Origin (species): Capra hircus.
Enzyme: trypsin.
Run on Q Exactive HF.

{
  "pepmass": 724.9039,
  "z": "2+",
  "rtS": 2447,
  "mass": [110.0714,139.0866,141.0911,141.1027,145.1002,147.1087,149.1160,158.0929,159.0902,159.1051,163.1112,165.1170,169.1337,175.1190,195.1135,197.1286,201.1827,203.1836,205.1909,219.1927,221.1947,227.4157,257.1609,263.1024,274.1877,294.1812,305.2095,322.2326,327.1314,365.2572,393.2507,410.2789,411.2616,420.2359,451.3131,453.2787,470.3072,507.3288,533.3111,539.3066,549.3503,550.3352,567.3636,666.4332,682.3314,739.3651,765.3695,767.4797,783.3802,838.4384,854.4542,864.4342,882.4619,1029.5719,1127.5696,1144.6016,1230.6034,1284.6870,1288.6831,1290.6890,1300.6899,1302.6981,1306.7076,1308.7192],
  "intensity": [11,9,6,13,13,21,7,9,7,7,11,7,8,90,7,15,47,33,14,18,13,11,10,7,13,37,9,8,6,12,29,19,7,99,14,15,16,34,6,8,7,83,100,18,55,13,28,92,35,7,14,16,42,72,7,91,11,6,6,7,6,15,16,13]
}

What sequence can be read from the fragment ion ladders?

The 2+ precursor at m/z 724.9039 corresponds to a neutral mass of 1447.793 Da.

y series from the C-terminal end, starting value H2O + H+ (19.018):
y1 175.1190: +156.1012 = R
y2 274.1877: +99.0687 = V
y4 470.3072: +196.1195 = a gap, perhaps P + V
y5 567.3636: +97.0564 = P
y6 666.4332: +99.0696 = V
y7 767.4797: +101.0465 = T
y9 1029.5719: +262.0922 = a gap, perhaps D + F, or M + M
Whole peptide (MH+) minus the last y ion: 419.23 = D with the terminal +304.21

b ladder, read from the N-terminal end, beginning with a proton (1.007):
b1 420.2359: +419.2286 = D with the terminal +304.21
b3 682.3314: +262.0955 = a gap, perhaps D + F, or M + M
b4 783.3802: +101.0488 = T
b5 882.4619: +99.0817 = V

Sequence with mass gaps: [iTRAQ8plex]-D[262.0955]TVP[196.1195]VR.

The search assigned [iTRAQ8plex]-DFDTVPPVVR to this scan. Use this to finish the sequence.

FD accounts for the 262.0955 gap (calc. 262.095).
PV accounts for the 196.1195 gap (calc. 196.121).
The peptide's calculated mass is 1447.798 Da.

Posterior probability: 99%
Peak identities:
y1-17	158.0929
internal VP-28	169.1337
y1	175.1190
internal PP	195.1135
internal VP	197.1286
y2-17	257.1609
internal FD	263.1024
y2	274.1877
internal VPP	294.1812
internal VPPV	393.2507
b1	420.2359
y4-17	453.2787
y4	470.3072
a2	539.3066
y5-17	550.3352
y5	567.3636
y6	666.4332
b3	682.3314
b4-18	765.3695
y7	767.4797
b4	783.3802
a5	854.4542
b5-18	864.4342
b5	882.4619
y9	1029.5719